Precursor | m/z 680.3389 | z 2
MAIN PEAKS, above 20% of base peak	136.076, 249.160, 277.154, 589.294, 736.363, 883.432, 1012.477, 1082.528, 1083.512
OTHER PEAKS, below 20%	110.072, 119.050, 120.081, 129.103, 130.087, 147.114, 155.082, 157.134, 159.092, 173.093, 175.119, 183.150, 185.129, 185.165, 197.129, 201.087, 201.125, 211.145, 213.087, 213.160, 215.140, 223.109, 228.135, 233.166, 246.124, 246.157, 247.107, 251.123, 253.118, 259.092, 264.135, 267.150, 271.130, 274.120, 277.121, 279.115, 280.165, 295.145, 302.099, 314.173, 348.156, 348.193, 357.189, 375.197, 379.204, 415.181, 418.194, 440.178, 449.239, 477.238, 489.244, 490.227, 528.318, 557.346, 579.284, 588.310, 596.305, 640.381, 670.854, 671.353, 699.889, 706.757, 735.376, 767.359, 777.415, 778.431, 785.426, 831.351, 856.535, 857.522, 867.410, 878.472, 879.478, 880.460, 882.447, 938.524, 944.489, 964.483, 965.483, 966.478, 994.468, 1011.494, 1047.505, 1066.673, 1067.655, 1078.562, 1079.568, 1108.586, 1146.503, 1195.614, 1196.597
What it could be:
1. YLAEFFVN[Deamidated]EAR: high, 90%
Mods: deamidation on N8 | Elemental formula: C64H90N14O19 | Share of listed intensity explained: 73% | Backbone bonds with an ion: 10 of 10 | Precursor neutral mass: 1358.663 Da | Order not shown by the fragments: none
Fragment matches:
- 1083.512: y9
- 249.160: a2
- 136.076: imm. Y
- 883.432: y7
- 277.154: b2
- 736.363: y6
- 1012.477: y8
- 589.294: y5
- 120.081: imm. F
- 246.157: y2
- 348.193: b3
- 375.197: y3
- 490.227: y4
- 201.087: int AE
- 175.119: y1
- 348.156: int AEF
- 1196.597: y10
- 295.145: int FF
- 994.468: y8-H2O
- 477.238: b4
- 173.093: int AE-CO
- 185.129: int LA
- 277.121: int EF
- 267.150: int FF-CO
- 314.173: int LAE
- 449.239: a4
- 157.134: int LA-CO
- 357.189: y3-H2O
- 415.181: int VN[Deamidated]EA

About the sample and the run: The sample was obtained from Homo sapiens. Precursors were fragmented using HCD.